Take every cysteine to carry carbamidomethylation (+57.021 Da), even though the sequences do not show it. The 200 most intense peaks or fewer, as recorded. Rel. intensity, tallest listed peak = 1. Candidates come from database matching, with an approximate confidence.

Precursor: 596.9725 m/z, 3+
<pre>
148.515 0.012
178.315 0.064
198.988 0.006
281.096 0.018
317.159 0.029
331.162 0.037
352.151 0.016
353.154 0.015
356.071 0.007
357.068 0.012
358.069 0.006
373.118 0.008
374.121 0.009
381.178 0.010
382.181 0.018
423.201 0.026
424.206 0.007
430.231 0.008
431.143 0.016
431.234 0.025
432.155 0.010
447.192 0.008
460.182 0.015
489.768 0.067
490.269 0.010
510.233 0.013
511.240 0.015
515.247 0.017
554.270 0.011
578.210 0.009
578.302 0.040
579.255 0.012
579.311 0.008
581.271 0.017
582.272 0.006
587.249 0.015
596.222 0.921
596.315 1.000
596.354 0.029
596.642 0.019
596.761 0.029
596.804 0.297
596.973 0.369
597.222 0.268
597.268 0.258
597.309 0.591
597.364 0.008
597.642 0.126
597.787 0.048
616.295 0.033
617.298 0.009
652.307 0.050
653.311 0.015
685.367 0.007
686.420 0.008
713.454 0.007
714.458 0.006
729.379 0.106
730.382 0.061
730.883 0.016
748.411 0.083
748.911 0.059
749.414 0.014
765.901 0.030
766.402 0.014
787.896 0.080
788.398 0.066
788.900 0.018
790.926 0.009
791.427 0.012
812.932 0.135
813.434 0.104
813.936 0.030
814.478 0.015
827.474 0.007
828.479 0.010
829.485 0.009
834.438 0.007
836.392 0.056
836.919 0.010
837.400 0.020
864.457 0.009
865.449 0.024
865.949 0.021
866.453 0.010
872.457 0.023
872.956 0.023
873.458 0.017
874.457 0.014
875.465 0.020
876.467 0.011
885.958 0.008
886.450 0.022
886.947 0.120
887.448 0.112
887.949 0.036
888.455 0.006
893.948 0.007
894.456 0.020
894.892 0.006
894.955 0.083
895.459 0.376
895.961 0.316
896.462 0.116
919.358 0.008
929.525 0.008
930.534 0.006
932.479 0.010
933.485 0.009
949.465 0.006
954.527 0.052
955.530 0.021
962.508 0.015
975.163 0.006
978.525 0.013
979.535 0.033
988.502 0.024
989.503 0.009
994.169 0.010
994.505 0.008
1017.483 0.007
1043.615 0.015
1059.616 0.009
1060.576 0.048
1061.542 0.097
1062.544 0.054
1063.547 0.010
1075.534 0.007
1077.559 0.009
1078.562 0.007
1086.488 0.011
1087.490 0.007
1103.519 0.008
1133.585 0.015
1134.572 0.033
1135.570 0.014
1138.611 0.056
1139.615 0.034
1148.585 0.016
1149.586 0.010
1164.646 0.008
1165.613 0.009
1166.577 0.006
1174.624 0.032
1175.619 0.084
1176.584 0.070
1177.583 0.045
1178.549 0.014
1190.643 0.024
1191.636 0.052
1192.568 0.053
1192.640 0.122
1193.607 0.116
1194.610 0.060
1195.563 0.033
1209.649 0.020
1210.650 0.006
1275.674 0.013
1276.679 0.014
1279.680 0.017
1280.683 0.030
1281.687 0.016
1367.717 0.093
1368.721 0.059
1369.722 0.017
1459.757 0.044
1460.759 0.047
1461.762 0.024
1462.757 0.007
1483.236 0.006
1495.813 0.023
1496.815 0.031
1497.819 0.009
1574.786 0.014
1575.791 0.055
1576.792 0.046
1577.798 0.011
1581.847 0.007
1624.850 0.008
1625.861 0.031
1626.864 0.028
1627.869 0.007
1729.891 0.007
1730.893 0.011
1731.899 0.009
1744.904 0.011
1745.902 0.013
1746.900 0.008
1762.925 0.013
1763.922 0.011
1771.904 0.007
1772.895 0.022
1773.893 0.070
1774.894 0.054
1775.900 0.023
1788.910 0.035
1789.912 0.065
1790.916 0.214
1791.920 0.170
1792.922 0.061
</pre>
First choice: TPDSPTIKPSPAASKEY (prob. 99%)
Modified residues: none
Error: +0.9 ppm
Protein: Thioredoxin-dependent peroxide reductase, mitochondrial (PRDX3, P30048)
Location: 234-250
Order not fixed by the main ion series: T1-P2, S4-P5, S10-P11
What each peak is: c3 = 331.162, z3 = 423.201, z3+H = 424.206, z4 = 510.233, z4+H = 511.240, c5 = 515.247, z5 = 581.271, z5 13C = 582.272, p+++ = 596.973, p+++ 13C = 597.309, p+++ 13C2 = 597.642, c6 = 616.295, c6 13C = 617.298, z6 = 652.307, z6+H = 653.311, c7 = 729.379, c7 13C = 730.382, c15++ = 748.411, c15++ 13C = 748.911, c15++ 13C2 = 749.414, z15++ = 787.896, z15++ 13C = 788.398, z15++ 13C2 = 788.900, c16++ = 812.932, c16++ 13C = 813.434, c16++ 13C2 = 813.936, z8 = 836.392, z8+H = 837.400, p++ = 894.955, y9 = 949.465, c9 = 954.527, c9 13C = 955.530, z10 = 1061.542, z10+H = 1062.544, z10+H 13C = 1063.547, y10 = 1077.559, y10 13C = 1078.562, c11 = 1138.611, c11 13C = 1139.615, z11 = 1174.624, y11 = 1190.643, c12 = 1209.649, c12 13C = 1210.650, z12 = 1275.674, z12+H = 1276.679, c13-H = 1279.680, c13 = 1280.683, c13 13C = 1281.687, c14 = 1367.717, c14 13C = 1368.721, c14 13C2 = 1369.722, z14 = 1459.757, z14+H = 1460.759, z14+H 13C = 1461.762, z14+H 13C2 = 1462.757, c15 = 1495.813, c15 13C = 1496.815, c15 13C2 = 1497.819, z15 = 1574.786, z15+H = 1575.791, z15+H 13C = 1576.792, z15+H 13C2 = 1577.798, c16 = 1624.850, p = 1788.910, p 13C = 1789.912

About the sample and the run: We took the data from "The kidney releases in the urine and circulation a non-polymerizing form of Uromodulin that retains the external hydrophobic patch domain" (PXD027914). The sample comes from Homo sapiens. The sample: method: Orbitrap Fusion Lumos, chymotrypsin digest, EThcD. Peptides were generated by digestion with chymotrypsin. Spectra were acquired by EThcD fragmentation.